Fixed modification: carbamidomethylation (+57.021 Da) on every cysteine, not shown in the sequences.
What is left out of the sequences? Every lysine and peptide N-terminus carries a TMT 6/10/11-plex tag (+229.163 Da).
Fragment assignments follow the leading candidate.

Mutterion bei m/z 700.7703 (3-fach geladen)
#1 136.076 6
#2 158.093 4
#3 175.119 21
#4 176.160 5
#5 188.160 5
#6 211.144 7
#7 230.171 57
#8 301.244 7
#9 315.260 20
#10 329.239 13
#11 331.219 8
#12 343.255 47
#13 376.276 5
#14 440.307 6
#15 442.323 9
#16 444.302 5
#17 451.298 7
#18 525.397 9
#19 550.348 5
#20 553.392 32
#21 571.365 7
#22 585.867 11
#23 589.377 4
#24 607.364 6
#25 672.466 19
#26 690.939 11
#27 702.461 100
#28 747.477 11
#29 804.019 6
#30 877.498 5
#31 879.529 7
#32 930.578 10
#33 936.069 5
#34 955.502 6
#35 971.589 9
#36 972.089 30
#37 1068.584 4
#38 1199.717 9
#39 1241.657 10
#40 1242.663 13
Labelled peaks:
ion	m/z
y1 +R	175.12
y8	930.58
y11 +PTA	1199.72
y15 2+	879.53
b1 +L	343.26
b5 2+	451.30
b7 2+ +PT	550.35
b8 2+ +A	585.87
b10 2+ +PL	690.94
b11 2+ +L	747.48
b12 2+ +L	804.02
y1-NH3	158.09
a1	315.26
Y immonium	136.08
intact tag	230.17
Peptide matches:
#1 LSGGKPTAPLLLYVGR	almost certain, 99%
Modified residues: only the fixed ones
Molecular formula: C92[13C]8H168N22[15N]2O24
Error: +0.9 ppm
Explained intensity: 41%
Bonds covered: 8 of 15
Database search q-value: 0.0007
Protein match: SqdX (sqdX, Q9R6U1)
Location: 192-207

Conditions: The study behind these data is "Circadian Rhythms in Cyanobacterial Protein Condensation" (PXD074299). The biological source of the sample is Synechococcus elongatus PCC 7942 = FACHB-805. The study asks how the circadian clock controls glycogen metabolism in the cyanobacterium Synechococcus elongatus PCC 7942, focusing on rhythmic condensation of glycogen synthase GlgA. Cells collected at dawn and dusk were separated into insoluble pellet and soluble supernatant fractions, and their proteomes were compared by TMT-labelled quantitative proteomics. Experimental condition: strain: PCC 7942; time: dusk; extract: insoluble pellet fraction. The protein sample was treated with trypsin for digestion. MS instrument: Orbitrap Fusion Lumos | fragmentation: HCD.